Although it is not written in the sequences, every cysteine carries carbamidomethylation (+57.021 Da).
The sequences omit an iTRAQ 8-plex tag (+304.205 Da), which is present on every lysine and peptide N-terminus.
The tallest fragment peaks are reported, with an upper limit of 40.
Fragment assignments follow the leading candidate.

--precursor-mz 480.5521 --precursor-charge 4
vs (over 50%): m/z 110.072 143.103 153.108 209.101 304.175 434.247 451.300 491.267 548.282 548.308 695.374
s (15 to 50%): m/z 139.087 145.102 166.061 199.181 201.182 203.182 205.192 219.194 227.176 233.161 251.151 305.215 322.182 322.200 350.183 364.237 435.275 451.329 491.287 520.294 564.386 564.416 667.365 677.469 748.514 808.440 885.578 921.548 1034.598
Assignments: y2+ +LK at 564.386; y3+ +L at 677.469; y4+ +A at 748.514; y5+ +H at 885.578; b1+ +E at 434.247; b2+ +G at 491.267; b3+ +G at 548.308; b4+ +F at 695.374; b5+ +L at 808.440; b6+ +L at 921.548; b7+ +L at 1034.598; a3+ at 520.294; a4+ at 667.365; internal LHA at 322.182; immonium H at 110.072
Assignment: EGGFLLLHALLK (99%)
Calculated monoisotopic mass: 1918.1865 Da
Precursor error: -3.8 ppm
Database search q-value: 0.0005
Species: Felis catus
Neutral mass: 1918.179 Da

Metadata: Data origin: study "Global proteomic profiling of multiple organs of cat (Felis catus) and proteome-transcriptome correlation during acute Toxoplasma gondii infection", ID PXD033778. Source species: Felis catus. Experimental condition: time: 7 days post-infection. The proteins underwent trypsin digestion. Instrument used: TripleTOF 5600.